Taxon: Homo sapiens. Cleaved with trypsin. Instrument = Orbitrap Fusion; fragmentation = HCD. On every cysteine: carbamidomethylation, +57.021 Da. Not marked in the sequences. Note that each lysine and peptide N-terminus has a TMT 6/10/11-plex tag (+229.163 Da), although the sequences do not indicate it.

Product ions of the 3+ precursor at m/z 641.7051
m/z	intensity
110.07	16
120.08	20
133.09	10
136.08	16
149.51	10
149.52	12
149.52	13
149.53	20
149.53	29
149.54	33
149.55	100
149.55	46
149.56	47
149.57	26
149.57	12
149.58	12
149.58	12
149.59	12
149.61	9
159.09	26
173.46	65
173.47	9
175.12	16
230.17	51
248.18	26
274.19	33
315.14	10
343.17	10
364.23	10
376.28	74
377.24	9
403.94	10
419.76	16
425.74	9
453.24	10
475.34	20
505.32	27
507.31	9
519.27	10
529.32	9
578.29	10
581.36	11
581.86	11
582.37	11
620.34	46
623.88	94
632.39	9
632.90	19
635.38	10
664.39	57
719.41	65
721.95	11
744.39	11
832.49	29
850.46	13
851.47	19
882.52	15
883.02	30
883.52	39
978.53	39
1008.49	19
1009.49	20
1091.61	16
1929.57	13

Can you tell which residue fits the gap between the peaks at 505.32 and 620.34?
They sit 115.02 apart, and that matches aspartate (D) (residue mass 115.03).

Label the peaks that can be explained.
376.28 -> y1 +K; 505.32 -> y2 +E; 620.34 -> y3 +D; 719.41 -> y4 +V; 832.49 -> y5 +I; 664.39 -> b4; 850.46 -> b5 +W; 978.53 -> b6 +Q; 1091.61 -> b7 +L; 120.08 -> Imm-F; 159.09 -> Imm-W; 230.17 -> tag ion

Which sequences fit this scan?
LSSFWQLIVDEK (firm, 99%)

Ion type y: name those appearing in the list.
y1, y2, y3, y4 and y5.

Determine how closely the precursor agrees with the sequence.
The mass error is +0.8 ppm, as the calculated m/z is 641.7046.

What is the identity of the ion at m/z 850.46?
m/z 850.46 is due to b5, that is, the first 5 residues (LSSFW), charge 1+.

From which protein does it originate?
Stalled ribosome sensor GCN1 (GCN1, Q92616), residues 510 to 521.